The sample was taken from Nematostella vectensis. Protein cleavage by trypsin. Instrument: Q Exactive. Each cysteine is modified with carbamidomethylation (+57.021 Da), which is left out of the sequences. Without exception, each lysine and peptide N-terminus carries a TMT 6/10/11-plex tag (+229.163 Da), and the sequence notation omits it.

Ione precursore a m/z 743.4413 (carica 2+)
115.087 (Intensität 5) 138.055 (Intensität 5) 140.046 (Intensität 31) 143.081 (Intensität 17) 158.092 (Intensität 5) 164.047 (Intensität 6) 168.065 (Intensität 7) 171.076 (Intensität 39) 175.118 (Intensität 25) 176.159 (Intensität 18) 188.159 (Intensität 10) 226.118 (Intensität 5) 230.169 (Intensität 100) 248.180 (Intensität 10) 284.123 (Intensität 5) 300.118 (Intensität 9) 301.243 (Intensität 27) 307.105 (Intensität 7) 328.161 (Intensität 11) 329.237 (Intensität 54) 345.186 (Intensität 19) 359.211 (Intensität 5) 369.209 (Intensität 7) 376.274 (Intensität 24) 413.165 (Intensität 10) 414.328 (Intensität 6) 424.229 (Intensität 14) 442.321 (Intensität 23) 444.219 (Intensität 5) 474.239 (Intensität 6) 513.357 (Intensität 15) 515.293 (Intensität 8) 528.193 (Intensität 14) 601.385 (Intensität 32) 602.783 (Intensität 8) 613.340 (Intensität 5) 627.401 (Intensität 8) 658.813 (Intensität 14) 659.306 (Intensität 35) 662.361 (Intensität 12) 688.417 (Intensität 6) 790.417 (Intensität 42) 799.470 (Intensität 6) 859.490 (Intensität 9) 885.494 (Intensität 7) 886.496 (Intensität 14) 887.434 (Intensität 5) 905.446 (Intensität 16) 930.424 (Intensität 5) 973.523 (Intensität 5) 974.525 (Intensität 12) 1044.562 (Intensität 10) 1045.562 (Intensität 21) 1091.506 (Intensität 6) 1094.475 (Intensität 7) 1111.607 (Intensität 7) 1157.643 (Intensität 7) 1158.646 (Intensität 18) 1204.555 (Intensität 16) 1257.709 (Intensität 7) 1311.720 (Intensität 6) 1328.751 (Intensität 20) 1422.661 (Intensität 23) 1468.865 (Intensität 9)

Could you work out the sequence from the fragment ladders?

The precursor, m/z 743.4413 with charge state 2+, has neutral mass 1484.868 Da.

We read the y series from the C-terminus, starting from water plus a proton (19.018):
y1 376.274: +357.256 = K(+229.16)
y3 601.385: +225.111 = a gap that fits P + Q (order open)
y4 688.417: +87.032 = S
y 973.523: +285.106 = an unassigned stretch
y 1044.562: +71.039 = A
y 1157.643: +113.081 = L/I
Taking the last y ion from MH+ leaves 328.23 = V with the terminal +229.16

b series, read from the N-terminus, beginning at a proton (1.007):
b1 329.237: +328.230 = V with the terminal +229.16
b2 442.321: +113.084 = L/I
b3 513.357: +71.036 = A
b4 627.401: +114.044 = N
b 885.494: +258.093 = maybe E + E
Beyond the last b ion, up to the whole peptide (MH+, less water): 582.37 = an unassigned stretch

b 627.401 plus y 688.417 differs from the neutral mass plus two protons by 171.06 = a gap that fits G + N (order open)

Partial sequence: VLAN{171.06}S{225.111}K. I and L are not distinguished.

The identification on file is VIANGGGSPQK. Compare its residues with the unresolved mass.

Gap 171.06 -> GGG (171.064)
Gap 225.111 -> PQ (225.111)
Its calculated mass is 1484.872 Da, and the precursor gives 1484.868.

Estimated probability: 0.99
Interpreted peaks: cleaved tag = 230.169; a1 = 301.243; b1 = 329.237; y1 = 376.274; a2 = 414.328; b2 = 442.321; b3 = 513.357; y3 = 601.385; b4 = 627.401; y4 = 688.417; b8 = 885.494; y8 = 973.523; y9 = 1044.562; y10 = 1157.643